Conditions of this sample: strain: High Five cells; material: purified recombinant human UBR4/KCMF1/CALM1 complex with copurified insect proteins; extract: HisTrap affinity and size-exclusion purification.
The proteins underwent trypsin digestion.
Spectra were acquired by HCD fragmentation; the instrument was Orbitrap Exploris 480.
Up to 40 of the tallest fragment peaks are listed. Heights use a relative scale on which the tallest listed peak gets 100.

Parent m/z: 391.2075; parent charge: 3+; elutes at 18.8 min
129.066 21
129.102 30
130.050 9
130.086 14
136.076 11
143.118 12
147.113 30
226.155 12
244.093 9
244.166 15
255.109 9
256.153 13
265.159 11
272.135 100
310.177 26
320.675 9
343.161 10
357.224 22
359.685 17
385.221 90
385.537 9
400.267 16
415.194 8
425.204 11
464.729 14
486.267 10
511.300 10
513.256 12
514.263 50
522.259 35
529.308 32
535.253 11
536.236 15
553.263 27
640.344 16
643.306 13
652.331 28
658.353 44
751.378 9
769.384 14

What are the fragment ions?
147.113 [y1], 244.166 [y2], 400.267 [y3], 529.308 [y4], 265.159 [y4^2+], 658.353 [y5], 272.135 [b2], 385.221 [b3], 514.263 [b4], 643.306 [b5], 464.729 [b7^2+], 513.256 [b8^2+], 129.102 [y1-H2O], 130.086 [y1-NH3], 226.155 [y2-H2O], 511.300 [y4-H2O], 256.153 [y4-H2O^2+], 640.344 [y5-H2O], 320.675 [y5-H2O^2+], 769.384 [y6-H2O], 255.109 [b2-NH3], 357.224 [a3], 486.267 [a4], 415.194 [internal-EER]

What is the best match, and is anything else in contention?
RDLEEERPK, probability 0.99